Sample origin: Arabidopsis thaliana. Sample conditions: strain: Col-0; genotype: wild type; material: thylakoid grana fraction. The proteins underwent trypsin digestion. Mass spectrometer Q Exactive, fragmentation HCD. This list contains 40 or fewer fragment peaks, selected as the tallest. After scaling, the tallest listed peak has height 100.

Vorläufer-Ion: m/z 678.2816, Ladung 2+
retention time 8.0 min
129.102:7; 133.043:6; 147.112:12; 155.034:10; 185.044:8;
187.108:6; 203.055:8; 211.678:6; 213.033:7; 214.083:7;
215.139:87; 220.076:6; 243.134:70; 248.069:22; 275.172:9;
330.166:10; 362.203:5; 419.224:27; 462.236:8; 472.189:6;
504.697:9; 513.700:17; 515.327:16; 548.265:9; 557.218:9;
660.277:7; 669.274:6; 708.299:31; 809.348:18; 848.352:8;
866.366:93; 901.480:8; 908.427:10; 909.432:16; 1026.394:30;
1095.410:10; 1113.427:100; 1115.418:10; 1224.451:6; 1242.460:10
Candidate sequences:
  LESC[+57.0215]GTC[+57.0215]EGSGAK, probability 0.99
PTMs: carbamidomethylation on C4 and carbamidomethylation on C7
Theoretical neutral mass: 1354.5493 Da
Share of listed intensity explained: 83%
Bonds covered: 11 of 12
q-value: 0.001
Order taken from the database: G11-A12
Explained peaks: 129.10 y1-H2O | 133.04 imm(C(cam)) | 147.11 y1 | 215.14 a2 | 220.08 internal SC[+57.0215]-CO | 243.13 b2 | 248.07 internal SC[+57.0215] | 275.17 y3 | 330.17 b3 | 362.20 y4 | 419.22 y5 | 472.19 b4-H2O | 504.70 y10-H2O²⁺ | 513.70 y10²⁺ | 548.27 y6 | 557.22 y11²⁺ | 669.27 parent-H2O²⁺ | 708.30 y7 | 809.35 y8 | 848.35 y9-H2O | 866.37 y9 | 1026.39 y10 | 1095.41 y11-H2O | 1113.43 y11 | 1224.45 y12-H2O | 1242.46 y12